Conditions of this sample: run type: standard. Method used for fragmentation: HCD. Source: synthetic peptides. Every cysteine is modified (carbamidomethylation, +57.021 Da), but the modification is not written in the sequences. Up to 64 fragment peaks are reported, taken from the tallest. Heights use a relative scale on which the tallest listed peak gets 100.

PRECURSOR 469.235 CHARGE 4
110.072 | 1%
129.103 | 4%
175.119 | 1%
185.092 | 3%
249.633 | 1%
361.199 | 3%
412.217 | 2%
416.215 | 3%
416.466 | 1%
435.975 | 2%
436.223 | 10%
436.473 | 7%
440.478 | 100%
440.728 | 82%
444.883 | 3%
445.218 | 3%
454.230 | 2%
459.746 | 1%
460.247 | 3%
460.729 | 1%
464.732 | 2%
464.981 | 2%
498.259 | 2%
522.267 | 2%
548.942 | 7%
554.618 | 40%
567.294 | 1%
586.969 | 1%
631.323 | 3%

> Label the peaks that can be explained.
175.119	y1 +R
361.199	y2 +W
498.259	y3 +H
249.633	y3(2+)
460.247	y10(3+)
522.267	y12(3+) +GE
554.618	y13(3+) +P
416.215	y13(4+)
586.969	y14(3+) +P
440.478	y14(4+)
185.092	a2
464.732	precursor-H2O(4+)
464.981	precursor-NH3(4+)
110.072	immonium H
416.466	y13(4+)+i
440.728	y14(4+)+i

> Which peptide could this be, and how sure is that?
DPPGERRPQQSQHWR
Est. probability: 0.99